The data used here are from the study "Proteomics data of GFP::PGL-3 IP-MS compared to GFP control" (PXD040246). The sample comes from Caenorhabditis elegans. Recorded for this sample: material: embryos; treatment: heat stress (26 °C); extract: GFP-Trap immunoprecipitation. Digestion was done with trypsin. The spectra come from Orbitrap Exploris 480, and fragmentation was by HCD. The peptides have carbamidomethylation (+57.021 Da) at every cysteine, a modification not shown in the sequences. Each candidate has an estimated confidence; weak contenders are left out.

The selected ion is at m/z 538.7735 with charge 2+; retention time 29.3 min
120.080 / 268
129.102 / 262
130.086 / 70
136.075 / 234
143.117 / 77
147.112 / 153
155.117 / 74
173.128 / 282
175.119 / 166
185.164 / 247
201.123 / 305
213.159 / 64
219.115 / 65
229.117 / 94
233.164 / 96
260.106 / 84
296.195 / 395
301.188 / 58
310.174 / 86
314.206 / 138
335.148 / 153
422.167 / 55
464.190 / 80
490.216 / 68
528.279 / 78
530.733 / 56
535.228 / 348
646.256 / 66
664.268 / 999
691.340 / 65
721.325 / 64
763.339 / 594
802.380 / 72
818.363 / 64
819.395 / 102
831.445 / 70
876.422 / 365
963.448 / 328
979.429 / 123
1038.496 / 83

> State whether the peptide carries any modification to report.
None.

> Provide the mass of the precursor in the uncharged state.
Evaluating 2 × (m/z − 1.00728) gives 1075.532 Da.

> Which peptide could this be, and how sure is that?
  LSLVEAECR, firm, 99%

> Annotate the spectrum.
a2	173.128
y1	175.119
int LV-CO	185.164
b2	201.123
int LV	213.159
int VE	229.117
b3-H2O	296.195
b3	314.206
y2	335.148
y3	464.190
y4	535.228
y5-H2O	646.256
y5	664.268
y6	763.339
y7	876.422
y8	963.448

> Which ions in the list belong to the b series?
b2 and b3.

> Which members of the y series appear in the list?
y1, y2, y3, y4, y5, y6, y7 and y8.

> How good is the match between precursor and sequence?
Calculation gives m/z 538.7739, hence an error of -0.7 ppm.